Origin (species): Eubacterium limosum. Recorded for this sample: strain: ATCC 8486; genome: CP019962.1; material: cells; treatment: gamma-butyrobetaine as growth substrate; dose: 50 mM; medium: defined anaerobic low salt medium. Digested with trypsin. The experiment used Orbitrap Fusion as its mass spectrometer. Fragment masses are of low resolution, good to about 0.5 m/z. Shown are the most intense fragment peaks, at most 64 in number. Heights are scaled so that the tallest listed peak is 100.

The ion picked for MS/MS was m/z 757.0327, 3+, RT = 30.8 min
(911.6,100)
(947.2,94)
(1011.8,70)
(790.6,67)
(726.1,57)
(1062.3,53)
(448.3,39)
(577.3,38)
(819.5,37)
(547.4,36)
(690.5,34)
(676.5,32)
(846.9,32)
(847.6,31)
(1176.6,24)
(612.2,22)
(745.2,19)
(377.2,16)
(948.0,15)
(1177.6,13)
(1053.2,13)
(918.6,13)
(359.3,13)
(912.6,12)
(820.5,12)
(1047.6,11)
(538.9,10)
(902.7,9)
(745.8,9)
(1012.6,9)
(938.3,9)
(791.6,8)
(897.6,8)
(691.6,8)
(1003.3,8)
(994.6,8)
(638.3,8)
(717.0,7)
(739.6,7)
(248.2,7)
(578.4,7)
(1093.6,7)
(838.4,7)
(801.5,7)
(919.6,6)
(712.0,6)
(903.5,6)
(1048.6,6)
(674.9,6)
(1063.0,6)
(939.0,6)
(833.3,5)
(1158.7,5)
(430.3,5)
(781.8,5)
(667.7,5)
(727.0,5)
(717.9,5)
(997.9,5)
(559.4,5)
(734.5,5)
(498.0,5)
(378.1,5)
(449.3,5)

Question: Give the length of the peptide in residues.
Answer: A total of 20 residues.

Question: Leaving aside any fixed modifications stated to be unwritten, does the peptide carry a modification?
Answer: No, nothing to report.

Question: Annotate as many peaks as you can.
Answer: 248.2 is y(2); 377.2 is y(3); 448.3 is y(4); 577.3 is y(5); 690.5 is y(6); 819.5 is y(7); 918.6 is y(8); 1047.6 is y(9); 1176.6 is y(10); 638.3 is b(6); 994.6 is b(9); 1093.6 is b(10); 547.4 is b(10) 2+; 612.2 is b(11) 2+; 676.5 is b(12) 2+; 726.1 is b(13) 2+; 790.6 is b(14) 2+; 846.9 is b(15) 2+; 911.6 is b(16) 2+; 947.2 is b(17) 2+; 1011.8 is b(18) 2+; 1062.3 is b(19) 2+; 359.3 is y(3)-H2O; 430.3 is y(4)-H2O; 559.4 is y(5)-H2O; 801.5 is y(7)-H2O; 902.7 is b(16)-H2O 2+; 1053.2 is b(19)-H2O 2+; 938.3 is b(17)-H2O 2+ or b(17)-NH3 2+; 378.1 is y(3) isotope; 449.3 is y(4) isotope; 578.4 is y(5) isotope; 691.6 is y(6) isotope; 820.5 is y(7) isotope; 919.6 is y(8) isotope; 1048.6 is y(9) isotope; 1177.6 is y(10) isotope

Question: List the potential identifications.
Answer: NDHTAVIENVEEVELEAETK (0.99)

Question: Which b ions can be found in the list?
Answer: b6, b9, b10, b11, b12, b13, b14, b15, b16, b17, b18 and b19.

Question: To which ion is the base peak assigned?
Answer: The identity of the m/z 911.6 peak is b(16) 2+: the first 16 residues (NDHTAVIENVEEVELE), charge 2+.